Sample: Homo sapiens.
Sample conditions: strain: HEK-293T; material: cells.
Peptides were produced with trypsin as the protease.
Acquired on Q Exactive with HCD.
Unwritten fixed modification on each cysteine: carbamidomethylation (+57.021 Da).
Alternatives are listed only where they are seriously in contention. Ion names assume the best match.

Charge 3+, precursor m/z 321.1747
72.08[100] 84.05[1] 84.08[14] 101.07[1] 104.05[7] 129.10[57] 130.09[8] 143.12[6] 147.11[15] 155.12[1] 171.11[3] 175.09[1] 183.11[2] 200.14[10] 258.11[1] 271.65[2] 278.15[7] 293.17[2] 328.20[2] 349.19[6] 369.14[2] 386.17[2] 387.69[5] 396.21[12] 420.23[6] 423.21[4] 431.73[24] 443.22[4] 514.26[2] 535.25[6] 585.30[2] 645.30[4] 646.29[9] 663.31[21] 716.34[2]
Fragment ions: 147.11 [y1+], 278.15 [y2+], 349.19 [y3+], 420.23 [y4+], 535.25 [y5+], 663.31 [y6+], 396.21 [y7++], 431.73 [y8++], 171.11 [b2+], 271.65 [b5++], 129.10 [y1-H2O+], 130.09 [y1-NH3+], 645.30 [y6-H2O+], 646.29 [y6-NH3+], 387.69 [y7-NH3++], 423.21 [y8-NH3++], 143.12 [a2+], 200.14 [int. AK], 258.11 [int. DAA], 328.20 [int. AKQ], 386.17 [int. QDAA], 443.22 [int. AKQD], 72.08 [imm. V], 84.05 [imm. Q-NH3], 84.08 [imm. K-NH3], 101.07 [imm. Q], 104.05 [imm. M]
Leading candidate: VAKQDAAMK (99%)
Mods: none
Mass error: -4.1 ppm
Bond coverage: 8 of 8
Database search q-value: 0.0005
Source protein: Double-stranded RNA-specific adenosine deaminase (ADAR, P55265)
Location: 556-564
Species: Homo sapiens
Precursor neutral mass: 960.502 Da